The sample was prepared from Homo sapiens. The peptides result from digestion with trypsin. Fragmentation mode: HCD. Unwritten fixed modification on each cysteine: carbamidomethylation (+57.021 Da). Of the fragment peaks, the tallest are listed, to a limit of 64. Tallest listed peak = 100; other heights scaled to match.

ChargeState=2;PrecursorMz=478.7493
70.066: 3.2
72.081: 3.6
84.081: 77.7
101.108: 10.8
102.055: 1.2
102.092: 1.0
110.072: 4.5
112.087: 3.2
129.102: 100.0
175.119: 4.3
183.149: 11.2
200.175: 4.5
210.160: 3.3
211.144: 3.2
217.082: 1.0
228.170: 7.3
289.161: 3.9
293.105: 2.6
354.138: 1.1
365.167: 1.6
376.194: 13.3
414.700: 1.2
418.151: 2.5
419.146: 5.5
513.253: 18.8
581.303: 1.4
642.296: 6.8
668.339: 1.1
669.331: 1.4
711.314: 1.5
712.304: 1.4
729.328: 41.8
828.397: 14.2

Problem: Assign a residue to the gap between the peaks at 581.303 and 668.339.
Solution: Gap 87.036: serine (S), residue mass 87.032.

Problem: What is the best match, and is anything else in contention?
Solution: KVSEHSGGR (0.99)

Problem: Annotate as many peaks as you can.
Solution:
| m/z | ion |
|---|---|
| 72.081 | Imm-V |
| 84.081 | Imm-K-17 |
| 101.108 | a1 |
| 102.055 | Imm-E |
| 110.072 | Imm-H |
| 112.087 | Imm-R-17 |
| 175.119 | y1 |
| 200.175 | a2 |
| 210.160 | b2-18 |
| 211.144 | b2-17 |
| 217.082 | int(SE) |
| 228.170 | b2 |
| 289.161 | y3 |
| 354.138 | int(SEH) |
| 365.167 | y7(2+) |
| 376.194 | y4 |
| 414.700 | y8(2+) |
| 513.253 | y5 |
| 581.303 | b5 |
| 642.296 | y6 |
| 668.339 | b6 |
| 711.314 | y7-18 |
| 712.304 | y7-17 |
| 729.328 | y7 |
| 828.397 | y8 |